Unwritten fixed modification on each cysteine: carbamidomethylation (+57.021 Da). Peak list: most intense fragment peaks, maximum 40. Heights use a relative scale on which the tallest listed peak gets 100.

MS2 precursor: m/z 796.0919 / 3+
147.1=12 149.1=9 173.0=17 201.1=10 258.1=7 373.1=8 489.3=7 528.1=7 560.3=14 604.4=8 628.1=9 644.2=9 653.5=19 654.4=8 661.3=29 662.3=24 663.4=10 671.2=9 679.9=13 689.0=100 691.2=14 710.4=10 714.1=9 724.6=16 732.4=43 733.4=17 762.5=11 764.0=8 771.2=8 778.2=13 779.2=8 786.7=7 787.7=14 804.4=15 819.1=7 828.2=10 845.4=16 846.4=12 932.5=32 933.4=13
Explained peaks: 173.0 = a2; 201.1 = b2; 489.3 = y4; 560.3 = y5; 628.1 = b12++; 661.3 = y6; 671.2 = b13++ or b20+++; 732.4 = y7; 733.4 = y7 isotope; 762.5 = b15-H2O++ or y22+++; 771.2 = b15++; 819.1 = b16-H2O++; 828.2 = b16++; 845.4 = y8; 932.5 = y9; 933.4 = y9 isotope
Peptide: TVKESHGSVELSSLSLATAINSR, probability 90%
PTMs: none | Formula: C100H172N30O37 | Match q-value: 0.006 | From protein: E3 ubiquitin-protein ligase RNF213 (Rnf213, E9Q555) | Position in protein: 1484-1506 | Protein's organism: Mus musculus | Order not shown by the fragments: T1-V2, K3-S12, S13-L14, I20-R23

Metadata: Source organism: Mus musculus. Sample details: material: foetal testis; time: embryonic day 16.5; genotype: wild type; treatment: benzonase; extract: anti-HA immunoprecipitation. The protease used was trypsin. Mass spectrometer: Orbitrap Fusion Lumos. Fragmentation method: HCD. The fragment scans are low resolution (about ±0.5 m/z).